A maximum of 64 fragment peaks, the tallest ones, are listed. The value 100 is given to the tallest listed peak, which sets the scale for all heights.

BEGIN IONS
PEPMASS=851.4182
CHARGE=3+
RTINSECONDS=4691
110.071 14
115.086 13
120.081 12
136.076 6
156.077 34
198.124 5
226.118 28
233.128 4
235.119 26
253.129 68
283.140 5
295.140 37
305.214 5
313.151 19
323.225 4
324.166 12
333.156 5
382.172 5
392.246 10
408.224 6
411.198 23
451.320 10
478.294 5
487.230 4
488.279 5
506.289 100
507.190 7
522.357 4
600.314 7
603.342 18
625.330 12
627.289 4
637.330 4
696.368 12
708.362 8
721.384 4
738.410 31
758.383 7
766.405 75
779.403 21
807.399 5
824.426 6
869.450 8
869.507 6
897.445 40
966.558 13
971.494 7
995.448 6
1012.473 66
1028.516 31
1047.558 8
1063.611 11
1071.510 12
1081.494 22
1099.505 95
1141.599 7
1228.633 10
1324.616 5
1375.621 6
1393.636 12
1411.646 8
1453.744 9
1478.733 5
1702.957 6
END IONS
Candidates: {"[TMTpro]-SNPYMDSPQSIGFQATISAPH": "99%"}
PTMs: a TMTpro tag on the N-terminus
Precursor mass error: -0.4 ppm
Backbone bonds with an ion: 18 of 20
Neutral mass: 2551.233 Da
Explained peaks: 110.07 [H immonium], 120.08 [F immonium], 136.08 [Y immonium], 156.08 [y1], 198.12 [int(PQ-CO)], 226.12 [int(PQ)], 235.12 [y2-H2O], 253.13 [y2], 295.14 [int(SPQ-H2O)], 305.21 [whole tag], 313.15 [int(SPQ)], 324.17 [y3], 333.16 [int(GFQ)], 392.25 [b1], 411.20 [y4], 478.29 [a2], 488.28 [b2-H2O], 506.29 [b2], 507.19 [int(PYMD)], 603.34 [b3], 625.33 [y6], 696.37 [y7], 738.41 [a4], 766.41 [b4], 807.40 [y8-NH3], 824.43 [y8], 869.45 [a5], 897.45 [b5], 971.49 [y9], 995.45 [b6-NH3], 1012.47 [b6], 1028.52 [y10], 1071.51 [a7], 1081.49 [b7-H2O], 1099.51 [b7], 1141.60 [y11], 1228.63 [y12], 1324.62 [b9], 1393.64 [b10-H2O], 1411.65 [b10], 1453.74 [y14]

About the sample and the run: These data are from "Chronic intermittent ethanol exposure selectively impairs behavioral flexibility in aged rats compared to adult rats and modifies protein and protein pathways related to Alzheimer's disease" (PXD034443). This sample is of Rattus norvegicus origin. Proteolysis: trypsin. Instrument for these spectra: Q Exactive HF.